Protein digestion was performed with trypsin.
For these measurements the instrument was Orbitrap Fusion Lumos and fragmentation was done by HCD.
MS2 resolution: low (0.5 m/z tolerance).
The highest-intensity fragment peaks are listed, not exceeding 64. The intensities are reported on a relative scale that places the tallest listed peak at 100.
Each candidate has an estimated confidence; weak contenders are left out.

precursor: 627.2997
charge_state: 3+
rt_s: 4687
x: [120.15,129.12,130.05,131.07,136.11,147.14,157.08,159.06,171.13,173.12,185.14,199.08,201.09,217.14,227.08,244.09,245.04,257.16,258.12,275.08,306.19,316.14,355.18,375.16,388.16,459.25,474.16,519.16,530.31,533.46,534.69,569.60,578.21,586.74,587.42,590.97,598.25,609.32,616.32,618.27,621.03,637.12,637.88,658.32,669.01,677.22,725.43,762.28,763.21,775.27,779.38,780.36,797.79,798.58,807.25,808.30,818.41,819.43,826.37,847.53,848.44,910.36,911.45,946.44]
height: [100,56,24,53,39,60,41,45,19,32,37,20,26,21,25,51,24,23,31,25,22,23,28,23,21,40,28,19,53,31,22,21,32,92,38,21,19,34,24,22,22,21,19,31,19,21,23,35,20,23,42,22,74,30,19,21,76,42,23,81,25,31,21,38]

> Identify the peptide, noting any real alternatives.
SAFSVDTPEQC[Carbamidomethyl]QAALQK, probability 99%

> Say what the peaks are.
- 147.14: y1
- 275.08: y2
- 388.16: y3
- 459.25: y4
- 530.31: y5
- 658.32: y6
- 818.41: y7
- 946.44: y8
- 586.74: y10^2
- 159.06: b2
- 306.19: b3
- 129.12: y1-H2O
- 257.16: y2-H2O
- 375.16: b4-H2O
- 131.07: a2
- 474.16: b5-H2O or y8^2
- 120.15: immonium F
- 819.43: y7+i

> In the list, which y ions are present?
y1, y2, y3, y4, y5, y6, y7, y8 and y10.

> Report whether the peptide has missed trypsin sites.
No missed sites.

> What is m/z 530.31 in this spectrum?
m/z: 530.31 | Ion: y5 | Description: the last 5 residues (AALQK), charge 1+

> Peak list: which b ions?
b2 and b3.